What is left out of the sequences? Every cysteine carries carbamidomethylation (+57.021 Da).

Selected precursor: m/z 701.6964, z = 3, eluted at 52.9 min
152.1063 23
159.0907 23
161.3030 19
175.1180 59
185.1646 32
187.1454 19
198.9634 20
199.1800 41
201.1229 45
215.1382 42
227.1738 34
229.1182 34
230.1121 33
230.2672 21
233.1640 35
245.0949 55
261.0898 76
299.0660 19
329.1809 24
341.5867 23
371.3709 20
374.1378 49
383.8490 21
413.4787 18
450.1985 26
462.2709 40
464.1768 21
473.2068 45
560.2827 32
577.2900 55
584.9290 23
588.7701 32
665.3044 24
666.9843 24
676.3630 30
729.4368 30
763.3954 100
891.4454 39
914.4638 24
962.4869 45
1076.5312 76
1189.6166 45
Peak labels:
ion	m/z
y1	175.1180
y4	462.2709
y5	577.2900
y6	676.3630
y7	763.3954
y8	891.4454
y9	962.4869
y10	1076.5312
y11	1189.6166
b2	245.0949
b3	374.1378
b4	473.2068
b8	914.4638
int. LL-CO	199.1800
int. VT	201.1229
int. LL	227.1738
int. EV	229.1182
int. TQ	230.1121
int. ME	261.0898
int. VTQ	329.1809
Possible sequences:
#1 (+42.01)-AMEVTQVLLNAQSVDSTVR | 99%
Mods: acetylation on the N-terminus
Formula: C88H151N25O32S
Calculated mass: 2102.0678 Da
Precursor error: -0.2 ppm
Intensity explained: 63%
Precursor neutral mass: 2102.067 Da

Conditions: The sample was sourced from Nicotiana benthamiana. Conditions of this sample: material: leaf; treatment: biotin labelling; time: 2 h; extract: streptavidin enrichment of biotinylated proteins. The protease used was trypsin. Instrument and fragmentation method: Q Exactive, HCD.